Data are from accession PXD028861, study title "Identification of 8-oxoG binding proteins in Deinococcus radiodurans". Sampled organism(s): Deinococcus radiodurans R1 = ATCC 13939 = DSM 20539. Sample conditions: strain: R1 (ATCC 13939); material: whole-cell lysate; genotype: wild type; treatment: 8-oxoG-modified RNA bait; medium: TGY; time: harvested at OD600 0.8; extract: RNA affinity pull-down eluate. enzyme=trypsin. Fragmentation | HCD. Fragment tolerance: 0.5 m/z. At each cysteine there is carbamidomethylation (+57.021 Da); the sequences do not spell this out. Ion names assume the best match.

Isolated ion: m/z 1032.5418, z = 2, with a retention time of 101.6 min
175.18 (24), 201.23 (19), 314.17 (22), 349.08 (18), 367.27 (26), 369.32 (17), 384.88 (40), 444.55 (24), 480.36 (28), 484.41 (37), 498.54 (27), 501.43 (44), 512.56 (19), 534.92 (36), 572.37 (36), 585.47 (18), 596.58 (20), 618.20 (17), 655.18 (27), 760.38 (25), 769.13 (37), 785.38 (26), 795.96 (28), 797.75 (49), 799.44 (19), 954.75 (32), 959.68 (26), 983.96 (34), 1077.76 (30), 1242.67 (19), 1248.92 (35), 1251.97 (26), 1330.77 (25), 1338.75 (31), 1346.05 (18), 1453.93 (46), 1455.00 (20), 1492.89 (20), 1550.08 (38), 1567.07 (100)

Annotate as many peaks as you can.
175.18 is y1, 501.43 is y5, 572.37 is y6, 954.75 is y9, 1251.97 is y12, 1338.75 is y13, 1453.93 is y14, 1567.07 is y15, 201.23 is b2, 314.17 is b3, 498.54 is b5, 1492.89 is b14, 484.41 is y5-NH3, 367.27 is b4-H2O, 480.36 is b5-H2O, 1455.00 is y14 isotope

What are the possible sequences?
* EALALLDSPEAPWVAPGTAR | 99%

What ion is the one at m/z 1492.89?
The annotation at m/z 1492.89 is b14, which stands for the first 14 residues (EALALLDSPEAPWV), charge 1+.

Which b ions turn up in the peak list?
b2, b3, b5 and b14.

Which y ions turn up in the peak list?
y1, y5, y6, y9, y12, y13, y14 and y15.